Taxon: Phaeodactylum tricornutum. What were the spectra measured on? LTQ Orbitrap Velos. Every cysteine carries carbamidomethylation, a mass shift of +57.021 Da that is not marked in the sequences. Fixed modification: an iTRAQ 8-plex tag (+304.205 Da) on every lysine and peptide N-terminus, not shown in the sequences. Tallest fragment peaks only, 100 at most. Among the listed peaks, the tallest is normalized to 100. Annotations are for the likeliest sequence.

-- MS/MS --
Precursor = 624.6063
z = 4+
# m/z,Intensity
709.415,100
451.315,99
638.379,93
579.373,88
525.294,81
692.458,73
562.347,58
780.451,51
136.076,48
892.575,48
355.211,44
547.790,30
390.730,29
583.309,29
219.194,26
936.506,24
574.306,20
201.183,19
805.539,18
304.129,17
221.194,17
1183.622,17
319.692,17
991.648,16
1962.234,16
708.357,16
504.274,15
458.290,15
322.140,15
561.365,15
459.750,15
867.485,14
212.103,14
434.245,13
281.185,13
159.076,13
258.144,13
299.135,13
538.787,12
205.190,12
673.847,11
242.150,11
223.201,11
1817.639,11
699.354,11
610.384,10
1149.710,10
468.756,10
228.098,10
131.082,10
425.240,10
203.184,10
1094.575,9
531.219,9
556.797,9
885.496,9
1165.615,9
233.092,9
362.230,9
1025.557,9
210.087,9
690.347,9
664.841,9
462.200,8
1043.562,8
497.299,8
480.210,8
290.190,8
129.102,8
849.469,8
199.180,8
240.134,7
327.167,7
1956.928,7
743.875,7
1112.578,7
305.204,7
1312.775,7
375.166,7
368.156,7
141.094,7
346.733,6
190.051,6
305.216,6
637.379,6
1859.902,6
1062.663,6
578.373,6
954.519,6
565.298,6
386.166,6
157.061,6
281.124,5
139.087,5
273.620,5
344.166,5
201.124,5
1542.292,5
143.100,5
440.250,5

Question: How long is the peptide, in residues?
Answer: 19 amino acid residues.

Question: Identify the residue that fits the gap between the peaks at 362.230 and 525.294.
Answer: The spacing of 163.064 matches tyrosine (Y), whose residue mass is 163.063.

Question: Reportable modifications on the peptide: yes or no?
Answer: The answer is no.

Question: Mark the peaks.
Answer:
451.315,y1 +K
579.373,y2 +Q
290.190,y2++
692.458,y3 +L
346.733,y3++
805.539,y4 +L
892.575,y5 +S
991.648,y6 +V
1062.663,y7 +A
1149.710,y8 +S
1312.775,y9 +Y
362.230,b1 +G
525.294,b2 +Y
638.379,b3 +L
709.415,b4 +A
780.451,b5 +A
867.485,b6 +S
954.519,b7 +S
1025.557,b8 +A
1112.578,b9 +S
1183.622,b10 +A
561.365,y2-H2O
562.347,y2-NH3
849.469,b6-H2O
936.506,b7-H2O
1094.575,b9-H2O
1165.615,b10-H2O
497.299,a2
610.384,a3
131.082,int. AS-CO
159.076,int. AS
201.124,int. SL
240.134,int. SAV-H2O
242.150,int. LQ
258.144,int. SAV
304.129,int. SAY-H2O
322.140,int. SAY
136.076,immonium Y
305.216,tag ion

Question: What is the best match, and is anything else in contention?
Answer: GYLAASSASAYSAVSLLQK - secure, 99%

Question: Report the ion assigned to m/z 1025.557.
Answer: m/z 1025.557 is assigned as b8, that is, the first 8 residues (GYLAASSA), charge 1+.

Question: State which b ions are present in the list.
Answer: b1, b2, b3, b4, b5, b6, b7, b8, b9 and b10.

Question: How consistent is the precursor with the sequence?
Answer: The calculated m/z equals 624.6046; accordingly, the error equals +2.7 ppm.

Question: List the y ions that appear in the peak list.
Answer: y1, y2, y3, y4, y5, y6, y7, y8 and y9.